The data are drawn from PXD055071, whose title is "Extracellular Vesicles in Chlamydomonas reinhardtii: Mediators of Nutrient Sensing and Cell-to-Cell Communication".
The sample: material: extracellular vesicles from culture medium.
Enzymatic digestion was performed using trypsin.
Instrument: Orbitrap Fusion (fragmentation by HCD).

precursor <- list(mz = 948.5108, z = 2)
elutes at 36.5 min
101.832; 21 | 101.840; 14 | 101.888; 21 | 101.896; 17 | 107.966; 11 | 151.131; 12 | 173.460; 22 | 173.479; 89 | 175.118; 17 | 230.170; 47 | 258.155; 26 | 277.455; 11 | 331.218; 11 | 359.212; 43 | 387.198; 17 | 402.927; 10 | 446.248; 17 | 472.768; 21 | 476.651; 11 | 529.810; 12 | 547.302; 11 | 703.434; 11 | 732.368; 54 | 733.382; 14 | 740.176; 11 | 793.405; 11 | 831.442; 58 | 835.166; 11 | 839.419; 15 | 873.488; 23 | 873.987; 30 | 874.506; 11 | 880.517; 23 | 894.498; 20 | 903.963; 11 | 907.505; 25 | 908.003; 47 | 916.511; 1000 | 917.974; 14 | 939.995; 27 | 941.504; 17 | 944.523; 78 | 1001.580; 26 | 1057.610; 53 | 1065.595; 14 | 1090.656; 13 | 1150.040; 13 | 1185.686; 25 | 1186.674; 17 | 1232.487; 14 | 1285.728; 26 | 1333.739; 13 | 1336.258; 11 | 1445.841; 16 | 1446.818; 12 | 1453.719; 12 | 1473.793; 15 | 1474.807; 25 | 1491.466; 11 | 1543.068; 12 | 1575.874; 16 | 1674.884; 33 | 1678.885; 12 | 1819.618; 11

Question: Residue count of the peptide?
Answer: It has 14 residues.

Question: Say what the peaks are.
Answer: y1 175.118, y6 839.419, y8 1065.595, b1 359.212, b2 446.248, b3 547.302, b5 732.368, b6 831.442, b7 944.523, b8 1057.610, b9 1185.686, b11 1445.841, y2-CH4SO 258.155, y3-CH4SO 387.198, y8-CH4SO 1001.580, y11-CH4SO 1285.728, a1 331.218, p-CH4SO++ 916.511, p-NH3++ 939.995, tag ion 230.170

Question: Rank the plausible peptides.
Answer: (tmt)-ESTGQVLLQFLEM(ox)R
Chance of being right: 99%